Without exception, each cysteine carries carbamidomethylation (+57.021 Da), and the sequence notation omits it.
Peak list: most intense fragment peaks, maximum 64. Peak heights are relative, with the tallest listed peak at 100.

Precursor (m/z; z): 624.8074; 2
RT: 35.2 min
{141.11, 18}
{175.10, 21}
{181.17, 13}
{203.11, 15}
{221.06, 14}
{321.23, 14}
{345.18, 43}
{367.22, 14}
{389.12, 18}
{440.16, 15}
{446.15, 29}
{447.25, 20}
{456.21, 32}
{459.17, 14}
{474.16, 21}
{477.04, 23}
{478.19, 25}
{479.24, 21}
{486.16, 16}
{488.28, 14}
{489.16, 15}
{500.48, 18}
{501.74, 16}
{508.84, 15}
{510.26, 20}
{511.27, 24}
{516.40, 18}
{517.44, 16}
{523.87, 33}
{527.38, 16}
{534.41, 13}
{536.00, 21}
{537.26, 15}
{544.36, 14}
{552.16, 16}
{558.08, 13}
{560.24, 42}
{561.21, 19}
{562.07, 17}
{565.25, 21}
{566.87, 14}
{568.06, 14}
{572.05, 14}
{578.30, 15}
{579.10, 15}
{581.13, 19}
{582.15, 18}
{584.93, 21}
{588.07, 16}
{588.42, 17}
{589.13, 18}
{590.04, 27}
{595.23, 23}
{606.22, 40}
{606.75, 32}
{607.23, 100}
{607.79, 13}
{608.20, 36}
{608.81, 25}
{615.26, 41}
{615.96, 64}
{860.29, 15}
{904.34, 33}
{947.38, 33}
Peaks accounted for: 345.18 is y3+; 860.29 is y8+; 947.38 is y9+; 474.16 is y9++; 523.87 is y10++; 203.11 is b2+; 389.12 is b4+; 446.15 is b5+; 904.34 is b9+; 175.10 is a2+; 615.96 is p-H2O++
Best candidate: SDVSGDSKQPTK
Confidence in the match: 98%
Modifications: none
Calculated monoisotopic mass: 1247.5994 Da
Cleavages seen: 5 of 11
Taxon: Mus musculus
Observed mass: 1247.600 Da
Stretches of unproven order: S1-D2, D6-Q9, P10-K12

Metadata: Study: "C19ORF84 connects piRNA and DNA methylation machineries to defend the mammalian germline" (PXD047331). The biological source of the sample is Mus musculus. Protease for the digest: trypsin. Spectra were recorded on Orbitrap Fusion Lumos using HCD fragmentation. Fragment tolerance: 0.5 m/z.